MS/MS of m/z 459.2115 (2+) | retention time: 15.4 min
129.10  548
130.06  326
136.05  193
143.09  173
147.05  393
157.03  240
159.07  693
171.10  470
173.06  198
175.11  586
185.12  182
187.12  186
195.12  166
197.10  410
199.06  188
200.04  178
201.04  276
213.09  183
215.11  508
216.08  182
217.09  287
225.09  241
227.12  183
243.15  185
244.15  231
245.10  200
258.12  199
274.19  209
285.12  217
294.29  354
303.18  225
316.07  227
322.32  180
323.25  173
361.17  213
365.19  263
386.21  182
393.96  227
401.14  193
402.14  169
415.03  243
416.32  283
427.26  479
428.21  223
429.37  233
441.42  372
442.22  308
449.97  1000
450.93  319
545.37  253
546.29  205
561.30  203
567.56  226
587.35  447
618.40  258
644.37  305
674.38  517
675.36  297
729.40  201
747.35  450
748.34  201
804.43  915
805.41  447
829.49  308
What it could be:
1) LGCGPEGER (prob. 0.99)
PTMs: none; Monoisotopic mass: 916.4073 Da; Intensity explained: 30%; Backbone bonds with an ion: 6 of 8; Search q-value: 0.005
Peak labels: 143.09 is a2 | 171.10 is b2 | 175.11 is y1 | 274.19 is b3 | 294.29 is y5^2 | 361.17 is y3 | 449.97 is prec-H2O^2 | 587.35 is y5 | 644.37 is y6 | 747.35 is y7 | 748.34 is y7+i | 804.43 is y8 | 805.41 is y8+i

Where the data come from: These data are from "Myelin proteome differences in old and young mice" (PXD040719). Source species: Mus musculus. Experimental condition: strain: C57BL/6J; material: sciatic nerve myelin fraction (pooled nerves); extract: myelin isolated by sucrose gradient ultracentrifugation. Proteolysis: trypsin. MS/MS on Orbitrap Fusion Lumos, fragmentation by HCD. MS2 resolution: low (0.5 m/z tolerance).